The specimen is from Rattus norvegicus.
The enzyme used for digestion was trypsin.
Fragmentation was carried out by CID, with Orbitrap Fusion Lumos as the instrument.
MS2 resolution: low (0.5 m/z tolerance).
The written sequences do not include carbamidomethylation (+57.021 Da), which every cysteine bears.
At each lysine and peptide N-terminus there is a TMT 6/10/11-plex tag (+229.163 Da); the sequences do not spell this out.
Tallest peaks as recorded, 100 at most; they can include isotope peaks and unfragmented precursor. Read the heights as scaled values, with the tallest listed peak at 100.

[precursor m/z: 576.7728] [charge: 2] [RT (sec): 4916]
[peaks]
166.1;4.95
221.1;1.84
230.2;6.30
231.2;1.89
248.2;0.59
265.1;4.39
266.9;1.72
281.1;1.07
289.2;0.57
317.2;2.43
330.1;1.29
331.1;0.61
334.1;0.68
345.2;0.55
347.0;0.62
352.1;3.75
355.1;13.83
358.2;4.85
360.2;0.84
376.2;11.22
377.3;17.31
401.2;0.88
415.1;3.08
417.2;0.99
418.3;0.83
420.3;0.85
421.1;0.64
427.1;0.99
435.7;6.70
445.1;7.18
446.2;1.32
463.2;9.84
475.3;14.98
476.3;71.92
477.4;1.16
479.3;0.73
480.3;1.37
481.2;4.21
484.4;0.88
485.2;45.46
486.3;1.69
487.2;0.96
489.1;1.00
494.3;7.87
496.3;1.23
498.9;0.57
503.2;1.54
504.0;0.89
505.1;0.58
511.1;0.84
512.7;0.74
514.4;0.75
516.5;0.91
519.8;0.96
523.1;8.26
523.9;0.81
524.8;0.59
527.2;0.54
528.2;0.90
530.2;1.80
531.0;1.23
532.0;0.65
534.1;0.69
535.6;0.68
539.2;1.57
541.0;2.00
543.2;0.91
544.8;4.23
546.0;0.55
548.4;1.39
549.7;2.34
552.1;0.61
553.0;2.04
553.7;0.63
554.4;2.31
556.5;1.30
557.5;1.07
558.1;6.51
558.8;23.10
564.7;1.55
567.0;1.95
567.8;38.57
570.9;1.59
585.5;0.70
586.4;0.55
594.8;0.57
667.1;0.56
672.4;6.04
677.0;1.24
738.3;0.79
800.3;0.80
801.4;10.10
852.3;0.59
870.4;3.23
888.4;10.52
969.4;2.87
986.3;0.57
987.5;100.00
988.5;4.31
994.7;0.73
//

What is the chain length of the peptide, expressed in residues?
Residues: 9.

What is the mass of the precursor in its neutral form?
1151.531 Da. Working: subtract the proton mass 1.00728 from the m/z, then multiply by 2.

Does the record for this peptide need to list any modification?
Yes - oxidation on M9.

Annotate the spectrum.
y1+ 166.1, y2+ 265.1, y3+ 352.1, y4-H2O+ 463.2, y4+ 481.2, precursor-H2O++ 567.8, b5+ 672.4, b6+ 801.4, b7-H2O+ 870.4, b7+ 888.4, b8-H2O+ 969.4, b8+ 987.5, b8+ isotope 988.5

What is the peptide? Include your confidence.
ANAGEESVM(+15.99), 99%

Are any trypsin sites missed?
No, none.